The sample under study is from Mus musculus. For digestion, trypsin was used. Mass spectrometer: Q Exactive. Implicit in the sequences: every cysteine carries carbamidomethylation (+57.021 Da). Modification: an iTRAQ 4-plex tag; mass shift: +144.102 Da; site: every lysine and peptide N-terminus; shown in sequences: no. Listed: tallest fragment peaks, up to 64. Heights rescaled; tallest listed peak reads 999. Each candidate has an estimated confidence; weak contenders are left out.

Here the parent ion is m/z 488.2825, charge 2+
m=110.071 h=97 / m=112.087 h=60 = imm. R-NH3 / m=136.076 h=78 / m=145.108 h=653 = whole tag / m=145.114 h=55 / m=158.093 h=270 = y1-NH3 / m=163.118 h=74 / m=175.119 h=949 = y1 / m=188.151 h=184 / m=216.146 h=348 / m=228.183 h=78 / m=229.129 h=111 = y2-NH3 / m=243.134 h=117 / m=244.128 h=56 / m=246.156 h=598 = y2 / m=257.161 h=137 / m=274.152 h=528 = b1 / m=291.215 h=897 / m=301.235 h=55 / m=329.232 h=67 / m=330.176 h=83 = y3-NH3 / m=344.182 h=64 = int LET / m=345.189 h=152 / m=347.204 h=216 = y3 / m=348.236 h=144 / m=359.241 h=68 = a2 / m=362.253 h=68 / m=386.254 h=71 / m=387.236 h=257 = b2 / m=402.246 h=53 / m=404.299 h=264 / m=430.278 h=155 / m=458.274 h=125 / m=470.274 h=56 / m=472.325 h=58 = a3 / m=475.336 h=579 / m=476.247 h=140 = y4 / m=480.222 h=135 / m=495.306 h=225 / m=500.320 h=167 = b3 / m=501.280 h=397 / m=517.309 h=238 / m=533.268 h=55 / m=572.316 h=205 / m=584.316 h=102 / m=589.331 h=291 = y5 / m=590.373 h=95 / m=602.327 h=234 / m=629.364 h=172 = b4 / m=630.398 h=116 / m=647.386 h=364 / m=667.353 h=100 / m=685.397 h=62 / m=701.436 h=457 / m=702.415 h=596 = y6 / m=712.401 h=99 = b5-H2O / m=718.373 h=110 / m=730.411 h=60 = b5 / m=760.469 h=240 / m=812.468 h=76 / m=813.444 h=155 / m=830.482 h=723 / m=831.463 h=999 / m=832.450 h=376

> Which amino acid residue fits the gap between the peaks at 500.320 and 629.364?
Difference 129.044, in line with glutamate (E) (residue mass 129.043).

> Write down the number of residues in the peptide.
7 residues long.

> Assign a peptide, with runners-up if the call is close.
1. ELLETAR | 99%

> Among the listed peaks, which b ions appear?
b1, b2, b3, b4 and b5.